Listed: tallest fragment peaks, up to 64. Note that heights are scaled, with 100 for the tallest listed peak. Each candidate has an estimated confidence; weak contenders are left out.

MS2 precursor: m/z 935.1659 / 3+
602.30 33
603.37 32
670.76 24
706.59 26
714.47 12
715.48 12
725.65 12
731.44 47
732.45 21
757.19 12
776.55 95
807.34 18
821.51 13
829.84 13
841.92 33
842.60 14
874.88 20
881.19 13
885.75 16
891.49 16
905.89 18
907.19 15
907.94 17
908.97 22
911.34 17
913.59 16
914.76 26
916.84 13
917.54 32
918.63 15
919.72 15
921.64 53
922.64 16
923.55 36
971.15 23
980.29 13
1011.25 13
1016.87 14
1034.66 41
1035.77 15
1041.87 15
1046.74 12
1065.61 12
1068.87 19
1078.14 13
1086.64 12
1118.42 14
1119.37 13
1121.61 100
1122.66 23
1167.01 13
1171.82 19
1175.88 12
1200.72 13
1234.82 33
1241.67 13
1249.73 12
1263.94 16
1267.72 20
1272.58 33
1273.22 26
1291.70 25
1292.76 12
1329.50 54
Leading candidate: QYQVLVNPDALVATGISINDVMMALK
Probability: 90%
Elemental formula: C124H207N31O38S2; Theoretical neutral mass: 2802.4660 Da; Share of listed intensity explained: 50%; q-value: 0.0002; Order taken from the database: Q1-L5, P8-L11, V12-A13, D20-M22, M23-A24
Peaks accounted for: y7 (807.34), y8 (921.64), y9 (1034.66), y10 (1121.61), y11 (1234.82), y12 (1291.70), y19++ (980.29), y21++ (1086.64), b6 (731.44), b11 (1241.67), b13++ (706.59), b14++ (757.19), b16++ (841.92), b17++ (885.75), b22++ (1171.82), b24++ (1272.58), b25++ (1329.50), b6-NH3 (714.47), b15-H2O++ (776.55), y8 M+1 (922.64), y9 M+1 (1035.77), y10 M+1 (1122.66), y12 M+1 (1292.76)

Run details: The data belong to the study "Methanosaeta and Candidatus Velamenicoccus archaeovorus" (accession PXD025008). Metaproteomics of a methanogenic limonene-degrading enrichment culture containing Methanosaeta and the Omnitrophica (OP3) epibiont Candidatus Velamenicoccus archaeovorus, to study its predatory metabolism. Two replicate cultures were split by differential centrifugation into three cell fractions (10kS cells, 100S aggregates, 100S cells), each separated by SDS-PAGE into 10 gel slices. Sample details: run type: fraction series; organism: Methanosaeta and Candidatus Velamenicoccus archaeovorus (enrichment culture); material: cells; medium: methanogenic medium with limonene as carbon source; extract: 10 000 S pellet (10kS cells); fraction: gel slice 02. Digested with trypsin. Instrument: LTQ Orbitrap Velos (fragmentation by CID). The fragment scans are low resolution (about ±0.5 m/z).